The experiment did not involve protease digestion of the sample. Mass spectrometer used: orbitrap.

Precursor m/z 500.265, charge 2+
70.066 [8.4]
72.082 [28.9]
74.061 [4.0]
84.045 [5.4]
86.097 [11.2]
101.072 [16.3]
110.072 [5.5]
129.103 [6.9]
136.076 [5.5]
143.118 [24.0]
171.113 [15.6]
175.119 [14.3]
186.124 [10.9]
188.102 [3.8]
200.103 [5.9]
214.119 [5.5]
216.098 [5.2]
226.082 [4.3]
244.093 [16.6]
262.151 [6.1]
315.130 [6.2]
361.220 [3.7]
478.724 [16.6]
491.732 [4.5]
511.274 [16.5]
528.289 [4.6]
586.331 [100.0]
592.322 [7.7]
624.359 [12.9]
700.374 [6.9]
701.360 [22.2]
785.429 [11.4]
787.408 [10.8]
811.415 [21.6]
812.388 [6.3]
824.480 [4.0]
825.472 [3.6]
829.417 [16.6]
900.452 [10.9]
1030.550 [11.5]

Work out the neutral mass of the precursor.
Subtract 1.00728 from the m/z and multiply the result by 2: 998.515 Da.

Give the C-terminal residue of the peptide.
R, arginine.

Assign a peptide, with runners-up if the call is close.
VAQDPQVSR [very strong]

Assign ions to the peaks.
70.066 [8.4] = imm(P)
72.082 [28.9] = imm(V)
74.061 [4.0] = none
84.045 [5.4] = imm(Q-NH3)
86.097 [11.2] = none
101.072 [16.3] = imm(Q)
110.072 [5.5] = none
129.103 [6.9] = none
136.076 [5.5] = none
143.118 [24.0] = a2
171.113 [15.6] = b2
175.119 [14.3] = y1
186.124 [10.9] = none
188.102 [3.8] = none
200.103 [5.9] = AQ internal
214.119 [5.5] = none
216.098 [5.2] = QD-CO internal
226.082 [4.3] = none
244.093 [16.6] = QD internal
262.151 [6.1] = y2
315.130 [6.2] = AQD internal
361.220 [3.7] = y3
478.724 [16.6] = none
491.732 [4.5] = none
511.274 [16.5] = none
528.289 [4.6] = none
586.331 [100.0] = y5
592.322 [7.7] = none
624.359 [12.9] = none
700.374 [6.9] = none
701.360 [22.2] = y6
785.429 [11.4] = none
787.408 [10.8] = none
811.415 [21.6] = none
812.388 [6.3] = y7-NH3
824.480 [4.0] = none
825.472 [3.6] = none
829.417 [16.6] = y7
900.452 [10.9] = y8
1030.550 [11.5] = none

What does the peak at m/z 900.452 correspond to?
Assignment for m/z 900.452: y8, i.e. the last 8 residues (AQDPQVSR), charge 1+.

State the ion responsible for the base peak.
That peak, m/z 586.331, is y5: the last 5 residues (PQVSR), charge 1+.

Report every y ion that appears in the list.
y1, y2, y3, y5, y6, y7 and y8.